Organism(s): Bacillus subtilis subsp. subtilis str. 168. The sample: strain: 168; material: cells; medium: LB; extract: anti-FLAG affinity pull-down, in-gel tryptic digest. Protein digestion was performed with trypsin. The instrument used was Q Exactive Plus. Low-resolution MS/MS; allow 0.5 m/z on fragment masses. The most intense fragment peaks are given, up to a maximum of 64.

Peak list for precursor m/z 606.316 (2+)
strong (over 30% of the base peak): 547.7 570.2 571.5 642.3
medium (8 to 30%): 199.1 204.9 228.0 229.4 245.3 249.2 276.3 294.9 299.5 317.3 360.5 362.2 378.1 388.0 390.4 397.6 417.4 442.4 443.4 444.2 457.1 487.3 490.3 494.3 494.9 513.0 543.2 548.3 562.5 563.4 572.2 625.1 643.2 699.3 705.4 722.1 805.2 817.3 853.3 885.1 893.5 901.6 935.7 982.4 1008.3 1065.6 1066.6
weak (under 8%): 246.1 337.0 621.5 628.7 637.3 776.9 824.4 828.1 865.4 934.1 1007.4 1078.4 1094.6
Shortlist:
* (-17.03)-QISSNEPINVK - 0.95
Mods: cyclisation to pyroglutamate on the N-terminus
Molecular formula: C52H86N14O19
Share of listed intensity explained: 28%
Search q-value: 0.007
Source protein: Uncharacterized protein YddM (yddM, P96650)
Position in protein: 80-90
Organism: Bacillus subtilis
Fragment matches: y9^2+ at 494.3, b5 at 513.0, y5 at 570.2, b6-NH3 at 625.1, b6 at 642.3, b6 isotope at 643.2, y6 at 699.3, a8 at 824.4, b10 at 1065.6